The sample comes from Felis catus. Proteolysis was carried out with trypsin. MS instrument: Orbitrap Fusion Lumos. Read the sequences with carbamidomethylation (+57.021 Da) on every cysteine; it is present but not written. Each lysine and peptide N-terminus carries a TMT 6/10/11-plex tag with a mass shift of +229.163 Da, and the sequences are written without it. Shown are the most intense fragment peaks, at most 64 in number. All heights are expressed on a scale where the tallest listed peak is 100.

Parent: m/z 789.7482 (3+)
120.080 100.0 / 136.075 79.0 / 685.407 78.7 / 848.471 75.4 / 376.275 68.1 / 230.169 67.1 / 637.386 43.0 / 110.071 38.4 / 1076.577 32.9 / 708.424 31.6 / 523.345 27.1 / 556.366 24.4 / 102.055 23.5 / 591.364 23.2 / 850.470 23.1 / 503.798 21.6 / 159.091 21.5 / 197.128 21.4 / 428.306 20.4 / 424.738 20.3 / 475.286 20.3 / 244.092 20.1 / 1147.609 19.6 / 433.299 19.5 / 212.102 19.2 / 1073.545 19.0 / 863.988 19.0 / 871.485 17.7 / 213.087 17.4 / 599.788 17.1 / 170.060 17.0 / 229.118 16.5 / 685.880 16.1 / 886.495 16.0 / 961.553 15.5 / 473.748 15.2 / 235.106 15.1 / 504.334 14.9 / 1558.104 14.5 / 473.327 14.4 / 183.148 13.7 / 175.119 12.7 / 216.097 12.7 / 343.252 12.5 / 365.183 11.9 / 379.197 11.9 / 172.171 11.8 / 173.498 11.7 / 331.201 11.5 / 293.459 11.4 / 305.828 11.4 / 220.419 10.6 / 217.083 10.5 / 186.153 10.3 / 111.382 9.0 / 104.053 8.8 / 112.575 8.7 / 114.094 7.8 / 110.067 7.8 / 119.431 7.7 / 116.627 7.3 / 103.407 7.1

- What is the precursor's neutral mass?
  Result 2366.223 Da; calc: (m/z − 1.00728) × 3.

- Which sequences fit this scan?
  1) VVQEYIDAFSDYANFK (99%)

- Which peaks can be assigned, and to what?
  imm E (102.06); imm F (120.08); imm Y (136.08); int ID (229.12); intact tag (230.17); int FS (235.11); y1 (376.28); b2 (428.31); y2 (523.35); b3 (556.37); y3 (637.39); b4 (685.41); y4 (708.42); b5 (848.47); y5 (871.49); b6 (961.55); y7 (1073.55); b7 (1076.58); b8 (1147.61)